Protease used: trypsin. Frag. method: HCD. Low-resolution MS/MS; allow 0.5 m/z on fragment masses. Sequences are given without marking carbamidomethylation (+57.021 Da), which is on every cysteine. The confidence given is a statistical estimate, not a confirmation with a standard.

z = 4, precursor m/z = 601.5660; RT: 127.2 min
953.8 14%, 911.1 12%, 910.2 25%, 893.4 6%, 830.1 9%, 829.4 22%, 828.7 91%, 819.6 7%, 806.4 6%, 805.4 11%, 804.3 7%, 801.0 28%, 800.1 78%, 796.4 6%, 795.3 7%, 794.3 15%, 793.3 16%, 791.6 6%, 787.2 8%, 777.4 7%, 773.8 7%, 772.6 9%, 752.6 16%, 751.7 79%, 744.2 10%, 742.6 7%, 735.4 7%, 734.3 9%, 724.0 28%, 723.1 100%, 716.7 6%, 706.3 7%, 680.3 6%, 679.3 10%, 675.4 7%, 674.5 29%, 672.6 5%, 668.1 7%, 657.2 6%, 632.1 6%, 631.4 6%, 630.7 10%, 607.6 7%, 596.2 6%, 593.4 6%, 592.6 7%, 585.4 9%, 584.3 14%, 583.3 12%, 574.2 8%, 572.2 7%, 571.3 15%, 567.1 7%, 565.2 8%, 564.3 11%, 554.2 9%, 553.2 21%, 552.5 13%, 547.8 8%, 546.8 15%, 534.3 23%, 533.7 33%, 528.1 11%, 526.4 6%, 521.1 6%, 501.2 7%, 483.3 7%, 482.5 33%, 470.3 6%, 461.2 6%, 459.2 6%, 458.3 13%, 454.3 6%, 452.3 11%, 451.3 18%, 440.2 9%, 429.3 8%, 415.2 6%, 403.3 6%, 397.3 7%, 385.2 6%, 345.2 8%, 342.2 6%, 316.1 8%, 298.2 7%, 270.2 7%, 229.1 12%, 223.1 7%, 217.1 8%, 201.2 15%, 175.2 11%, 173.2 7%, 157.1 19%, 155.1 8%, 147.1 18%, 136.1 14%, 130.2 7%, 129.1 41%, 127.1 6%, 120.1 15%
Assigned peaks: 175.2 -> y1, 553.2 -> y4, 674.5 -> y11^2, 723.1 -> y12^2, 482.5 -> y12^3, 751.7 -> y13^2, 800.1 -> y14^2, 533.7 -> y14^3, 828.7 -> y15^2, 910.2 -> y16^2, 953.8 -> y17^2, 157.1 -> b2, 270.2 -> b3, 385.2 -> b4, 805.4 -> b8, 129.1 -> a2, 136.1 -> immonium Y, 554.2 -> y4+i, 806.4 -> b8+i
Best candidate: GVLDLSYGPGPSLRPQNVTSW[+3.9949]R, probability 85%
PTMs: oxidation to kynurenine on W21 | Formula: C106H167N31O33 | Mass error: +0.3 ppm | Explained intensity: 45% | Cleavages seen: 12 of 21 | Measured neutral mass: 2402.235 Da | Order taken from the database: G1-V2, S12-V18, T19-W21